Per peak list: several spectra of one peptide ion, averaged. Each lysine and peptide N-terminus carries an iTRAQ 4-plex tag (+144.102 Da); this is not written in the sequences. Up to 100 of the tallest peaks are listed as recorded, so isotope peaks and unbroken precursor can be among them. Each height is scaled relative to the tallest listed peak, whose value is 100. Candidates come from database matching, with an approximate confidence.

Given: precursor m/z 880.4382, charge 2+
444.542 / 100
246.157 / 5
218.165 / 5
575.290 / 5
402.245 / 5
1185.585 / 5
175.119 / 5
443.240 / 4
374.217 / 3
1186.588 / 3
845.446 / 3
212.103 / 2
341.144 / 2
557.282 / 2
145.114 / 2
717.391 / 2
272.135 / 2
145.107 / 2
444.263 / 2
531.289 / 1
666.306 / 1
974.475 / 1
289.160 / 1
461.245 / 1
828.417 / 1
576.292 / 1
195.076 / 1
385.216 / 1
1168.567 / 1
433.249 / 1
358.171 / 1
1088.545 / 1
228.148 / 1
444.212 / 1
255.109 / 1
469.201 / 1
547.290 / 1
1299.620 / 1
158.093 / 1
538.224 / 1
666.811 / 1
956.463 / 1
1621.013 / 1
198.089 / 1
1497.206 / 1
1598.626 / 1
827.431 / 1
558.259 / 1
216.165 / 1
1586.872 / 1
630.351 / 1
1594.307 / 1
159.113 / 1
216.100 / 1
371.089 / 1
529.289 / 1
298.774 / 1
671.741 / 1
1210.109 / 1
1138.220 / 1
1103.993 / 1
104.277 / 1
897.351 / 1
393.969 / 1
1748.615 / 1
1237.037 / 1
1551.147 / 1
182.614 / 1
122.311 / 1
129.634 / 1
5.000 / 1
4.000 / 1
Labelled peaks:
intact tag 145.107
y1-NH3 158.093
y1 175.119
a1 218.165
b1 246.157
y2-NH3 272.135
y2 289.160
PNE internal 341.144
b2 374.217
y3-NH3 385.216
y3 402.245
a3 433.249
b3-H2O 443.240
EQSV internal 444.212
b3 461.245
PNEQ internal 469.201
y4 531.289
a4 547.290
b4-H2O 557.282
b4-NH3 558.259
b4 575.290
b4 iso1 576.292
y5 630.351
y6 717.391
y7-H2O 827.431
y7-NH3 828.417
y7 845.446
y8 974.475
y9 1088.545
y10-NH3 1168.567
y10 1185.585
y10 iso1 1186.588
y11 1299.620
Peptide matches:
1. TQSNPNEQSVELNR: almost certain, 99%
Modifications: only the fixed ones; Calculated monoisotopic mass: 1758.8618 Da; Bond coverage: 13 of 13; Organism: Arabidopsis thaliana; Stretches of unproven order: none

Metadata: The sample derives from Arabidopsis thaliana. Ion dissociation was performed by HCD.